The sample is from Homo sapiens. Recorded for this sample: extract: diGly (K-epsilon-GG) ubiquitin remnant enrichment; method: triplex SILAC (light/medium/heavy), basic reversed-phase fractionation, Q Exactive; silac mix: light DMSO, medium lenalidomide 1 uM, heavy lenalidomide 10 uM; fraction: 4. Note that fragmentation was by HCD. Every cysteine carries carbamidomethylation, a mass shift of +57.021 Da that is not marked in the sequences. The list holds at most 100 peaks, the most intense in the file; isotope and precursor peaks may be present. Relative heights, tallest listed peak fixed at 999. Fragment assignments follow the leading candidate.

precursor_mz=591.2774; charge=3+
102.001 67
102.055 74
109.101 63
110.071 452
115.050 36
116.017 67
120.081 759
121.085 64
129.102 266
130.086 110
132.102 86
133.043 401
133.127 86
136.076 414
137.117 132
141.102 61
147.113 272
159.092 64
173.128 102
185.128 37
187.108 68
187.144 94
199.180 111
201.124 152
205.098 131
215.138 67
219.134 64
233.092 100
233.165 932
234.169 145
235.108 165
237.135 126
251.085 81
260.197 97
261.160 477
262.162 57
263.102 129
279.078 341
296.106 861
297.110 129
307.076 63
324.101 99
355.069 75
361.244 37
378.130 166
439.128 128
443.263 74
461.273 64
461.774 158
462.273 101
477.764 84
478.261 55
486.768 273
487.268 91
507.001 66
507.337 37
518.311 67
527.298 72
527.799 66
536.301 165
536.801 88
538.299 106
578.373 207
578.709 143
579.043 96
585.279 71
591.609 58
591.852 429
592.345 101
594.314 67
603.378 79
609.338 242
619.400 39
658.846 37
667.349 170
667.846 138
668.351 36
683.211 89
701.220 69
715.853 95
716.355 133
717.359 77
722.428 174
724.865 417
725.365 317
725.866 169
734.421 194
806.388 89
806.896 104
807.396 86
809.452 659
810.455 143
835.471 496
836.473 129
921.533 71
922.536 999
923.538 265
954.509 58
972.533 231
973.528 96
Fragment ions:
- 261.160: y2 +KN
- 603.378: y5 +KTL
- 734.421: y6 +M
- 835.471: y7 +T
- 972.533: y8 +H
- 486.768: y8++
- 536.301: y9++ +V
- 667.349: y11++ +FD
- 724.865: y12++ +D
- 806.388: y13++ +Y
- 324.101: b2 +CY
- 439.128: b3 +D
- 701.220: b5 +FD
- 115.050: y1-H2O
- 954.509: y8-H2O
- 477.764: y8-H2O++
- 527.298: y9-H2O++
- 658.846: y11-NH3++
- 715.853: y12-H2O++
- 716.355: y12-NH3++
- 683.211: b5-H2O
- 133.043: a1
- 296.106: a2
- 585.279: p-H2O+++
- 187.144: TL-CO internal
- 215.138: TL internal
- 235.108: DF-CO internal
- 237.135: VH internal
- 263.102: DF internal
- 378.130: DFD internal
- 110.071: imm H
- 120.081: imm F
- 136.076: imm Y
- 121.085: imm F isotope
- 262.162: y2 isotope
- 297.110: a2 isotope
- 478.261: y8-H2O++ isotope
- 487.268: y8++ isotope
- 527.799: y9-H2O++ isotope
- 536.801: y9++ isotope
- 667.846: y11++ isotope
- 668.351: y11++ 2nd isotope
- 725.365: y12++ isotope
- 725.866: y12++ 2nd isotope
- 806.896: y13++ isotope
- 807.396: y13++ 2nd isotope
- 836.473: y7 isotope
- 973.528: y8 isotope
Top candidate: CYDFDVHTMKTLKN - 99%
Modified residues: only the fixed ones; Elemental formula: C77H118N20O24S2; Monoisotopic mass: 1770.8069 Da; Matched intensity: 51%; Bonds covered: 9 of 13; Protein: Cell division cycle protein 16 homolog (CDC16, Q13042); Taxon: Homo sapiens; Neutral mass: 1770.810 Da